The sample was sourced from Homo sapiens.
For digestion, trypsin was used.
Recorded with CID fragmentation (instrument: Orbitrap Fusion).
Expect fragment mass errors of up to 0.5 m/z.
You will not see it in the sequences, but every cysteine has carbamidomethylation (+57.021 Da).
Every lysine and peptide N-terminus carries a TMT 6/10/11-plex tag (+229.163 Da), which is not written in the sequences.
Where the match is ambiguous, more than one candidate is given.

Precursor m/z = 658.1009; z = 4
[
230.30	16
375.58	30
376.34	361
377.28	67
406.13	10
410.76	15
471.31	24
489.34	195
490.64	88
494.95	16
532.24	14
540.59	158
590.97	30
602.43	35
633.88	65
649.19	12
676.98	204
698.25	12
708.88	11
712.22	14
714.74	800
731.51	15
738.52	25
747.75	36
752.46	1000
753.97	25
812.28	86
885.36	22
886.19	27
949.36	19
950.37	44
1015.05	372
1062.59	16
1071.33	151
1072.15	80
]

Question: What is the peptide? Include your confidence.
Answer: HPNEICVPMSVEFEELLK
Match confidence: very high

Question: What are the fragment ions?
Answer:
- y1, 376.34
- y1 M+1, 377.28
- y2-H2O, 471.31
- y2, 489.34
- b6^2, 490.64
- b7^2, 540.59
- y3, 602.43
- b11-H2O^2, 738.52
- b11^2, 747.75
- b12^2, 812.28
- b13^2, 885.36
- b14^2, 950.37
- b16^2, 1071.33

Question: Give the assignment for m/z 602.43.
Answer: m/z 602.43 is y3: the last 3 residues (LLK), charge 1+.

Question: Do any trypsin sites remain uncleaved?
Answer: No.